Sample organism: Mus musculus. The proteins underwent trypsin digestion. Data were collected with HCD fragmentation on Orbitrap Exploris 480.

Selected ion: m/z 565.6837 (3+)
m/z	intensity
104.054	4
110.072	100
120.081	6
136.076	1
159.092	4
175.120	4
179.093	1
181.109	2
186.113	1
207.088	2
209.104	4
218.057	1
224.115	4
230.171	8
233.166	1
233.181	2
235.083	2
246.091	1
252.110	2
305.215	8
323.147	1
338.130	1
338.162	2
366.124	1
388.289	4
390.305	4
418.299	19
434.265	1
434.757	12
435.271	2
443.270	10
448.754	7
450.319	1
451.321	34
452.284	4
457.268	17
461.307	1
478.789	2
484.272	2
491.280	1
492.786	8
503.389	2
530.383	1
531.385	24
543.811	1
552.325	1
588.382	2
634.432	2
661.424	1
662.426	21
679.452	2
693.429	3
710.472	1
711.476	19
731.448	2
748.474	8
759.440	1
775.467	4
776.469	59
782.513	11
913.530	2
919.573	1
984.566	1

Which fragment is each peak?
* 104.054 = imm. M
* 110.072 = imm. H
* 120.081 = imm. F
* 181.109 = int(HA-CO)
* 209.104 = int(HA)
* 224.115 = int(NH-CO)
* 246.091 = int(MN)
* 252.110 = int(NH)
* 305.215 = intact tag
* 323.147 = int(NHA)
* 390.305 = a1
* 418.299 = b1
* 448.754 = b5-NH3(2+)
* 451.321 = y1
* 457.268 = b5(2+)
* 484.272 = b6-NH3(2+)
* 492.786 = b6(2+)
* 503.389 = a2
* 531.385 = b2
* 634.432 = a3
* 662.426 = b3
* 711.476 = y3
* 748.474 = a4
* 759.440 = b4-NH3
* 776.469 = b4
* 782.513 = y4
* 913.530 = b5
* 919.573 = y5
* 984.566 = b6

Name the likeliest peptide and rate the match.
(tmtpro)-LLMNHAFIK(tmtpro), 99%

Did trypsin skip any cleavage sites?
No.

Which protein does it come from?
Dual specificity mitogen-activated protein kinase kinase 2 (Map2k2, Q63932), residues 363 to 371.

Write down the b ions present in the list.
b1, b2, b3, b4, b5 and b6.